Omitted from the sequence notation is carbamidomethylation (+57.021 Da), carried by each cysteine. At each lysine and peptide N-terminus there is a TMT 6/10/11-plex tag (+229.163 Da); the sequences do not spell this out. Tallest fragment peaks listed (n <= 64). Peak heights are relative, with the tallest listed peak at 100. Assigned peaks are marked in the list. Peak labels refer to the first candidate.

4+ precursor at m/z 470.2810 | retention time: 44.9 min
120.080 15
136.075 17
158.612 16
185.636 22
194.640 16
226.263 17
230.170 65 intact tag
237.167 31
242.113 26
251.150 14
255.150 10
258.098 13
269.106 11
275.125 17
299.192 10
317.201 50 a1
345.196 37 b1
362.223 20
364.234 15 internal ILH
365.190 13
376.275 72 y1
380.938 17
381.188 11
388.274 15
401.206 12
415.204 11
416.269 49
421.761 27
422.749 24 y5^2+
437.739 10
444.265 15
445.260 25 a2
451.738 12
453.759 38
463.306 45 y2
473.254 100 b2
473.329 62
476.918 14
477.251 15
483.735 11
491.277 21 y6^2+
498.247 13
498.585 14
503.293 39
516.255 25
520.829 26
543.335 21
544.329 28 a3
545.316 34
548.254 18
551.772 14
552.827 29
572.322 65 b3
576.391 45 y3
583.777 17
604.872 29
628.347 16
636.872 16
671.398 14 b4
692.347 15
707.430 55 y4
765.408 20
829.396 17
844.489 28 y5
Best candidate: DQVVILHHMLSK
P(correct): 99%
Mods: only the fixed ones | Error: -0.7 ppm | Matched intensity: 42% | Precursor neutral mass: 1877.095 Da | Residues whose order the peaks leave open: none

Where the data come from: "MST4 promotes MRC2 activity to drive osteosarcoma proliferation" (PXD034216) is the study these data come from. This sample is of Homo sapiens origin. Sample details: strain: SaOS-2; material: osteosarcoma cells; tmt mix: MST4 overexpression and empty vector control, three replicates each. Protein cleavage by trypsin. MS2 spectra: HCD, acquired on Orbitrap Fusion.